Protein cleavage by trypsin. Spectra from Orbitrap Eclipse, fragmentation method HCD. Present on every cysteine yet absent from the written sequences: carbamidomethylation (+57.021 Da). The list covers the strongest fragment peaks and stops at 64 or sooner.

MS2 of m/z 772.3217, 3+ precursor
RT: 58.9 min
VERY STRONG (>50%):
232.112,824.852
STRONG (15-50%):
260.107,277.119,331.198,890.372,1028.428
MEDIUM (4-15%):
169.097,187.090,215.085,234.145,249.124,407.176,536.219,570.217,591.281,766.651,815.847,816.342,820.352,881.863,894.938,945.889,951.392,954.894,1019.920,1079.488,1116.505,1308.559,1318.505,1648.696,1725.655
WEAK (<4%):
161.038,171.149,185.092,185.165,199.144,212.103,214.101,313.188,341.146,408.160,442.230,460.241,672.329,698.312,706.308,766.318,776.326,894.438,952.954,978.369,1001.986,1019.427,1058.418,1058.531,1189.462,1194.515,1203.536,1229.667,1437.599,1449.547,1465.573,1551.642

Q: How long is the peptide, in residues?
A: Length: 19 residues.

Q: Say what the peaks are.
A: y2 (234.15) | y3 (331.20) | y4 (460.24) | y5 (591.28) | y6 (706.31) | y7 (820.35) | y8 (951.39) | y9 (1079.49) | y10 (1194.52) | y11 (1308.56) | y12 (1437.60) | y13 (1551.64) | y13++ (776.33) | y14 (1648.70) | y14++ (824.85) | y15++ (890.37) | y16++ (954.89) | y17++ (1028.43) | b2 (260.11) | b3 (407.18) | b4 (536.22) | y3-H2O (313.19) | y4-H2O (442.23) | y14-H2O++ (815.85) | y14-NH3++ (816.34) | y15-NH3++ (881.86) | y16-H2O++ (945.89) | y17-H2O++ (1019.43) | y17-NH3++ (1019.92) | a2 (232.11) | parent-H2O+++ (766.32) | parent-NH3+++ (766.65) | int PS (185.09) | int PN (212.10) | int FE-CO (249.12) | int FE (277.12) | int PNE (341.15) | int FEM (408.16) | int PNEND (570.22) | int PNENDK (698.31)

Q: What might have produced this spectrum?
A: CVFEMPNENDKMNDMEPSK 99%

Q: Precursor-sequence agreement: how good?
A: Expected m/z 772.3198; deviation +2.5 ppm.

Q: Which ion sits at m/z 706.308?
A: Identity of m/z 706.308: y6 - the last 6 residues (DMEPSK), charge 1+.